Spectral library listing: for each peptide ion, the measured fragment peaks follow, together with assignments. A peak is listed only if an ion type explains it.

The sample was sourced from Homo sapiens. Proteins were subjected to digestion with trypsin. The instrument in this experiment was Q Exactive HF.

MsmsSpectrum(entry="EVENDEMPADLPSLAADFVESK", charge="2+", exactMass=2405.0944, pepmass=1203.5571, moz=np.array([201.124, 211.108, 226.083, 229.118, 230.077, 234.145, 244.092, 245.076, 261.091, 284.123, 340.150, 341.109, 345.175, 358.160, 359.119, 363.186, 369.212, 397.209, 462.257, 488.162, 490.159, 555.273, 569.219, 587.229, 609.324, 698.261, 699.250, 716.271, 724.349, 795.388, 829.298, 830.288, 847.312, 866.425, 979.510, 1066.541, 1163.592, 1276.677, 1391.704, 1462.743, 1541.774, 1559.795, 1690.838]), intensity=np.array([5, 6, 4, 6, 5, 9, 5, 6, 5, 9, 4, 8, 6, 4, 18, 7, 6, 7, 7, 10, 8, 5, 15, 10, 12, 13, 12, 15, 10, 14, 4, 8, 8, 19, 5, 4, 68, 21, 11, 5, 5, 100, 11]), assignment=["a2", "b2-H2O", "EN-H2O internal", "b2", "ND internal", "y2", "EN internal", "DE internal", "EM internal", "PAD internal", "b3-H2O", "END-H2O internal", "y3-H2O", "b3", "END internal", "y3", "PSLA internal", "PADL internal", "y4", "ENDE internal", "NDEM internal", "PSLAAD internal", "b5-H2O", "b5", "y5", "b6-H2O", "b6-NH3", "b6", "y6", "y7", "b7-H2O", "b7-NH3", "b7", "y8", "y9", "y10", "y11", "y12", "y13", "y14", "y15-H2O", "y15", "y16"])
Probability: 0.99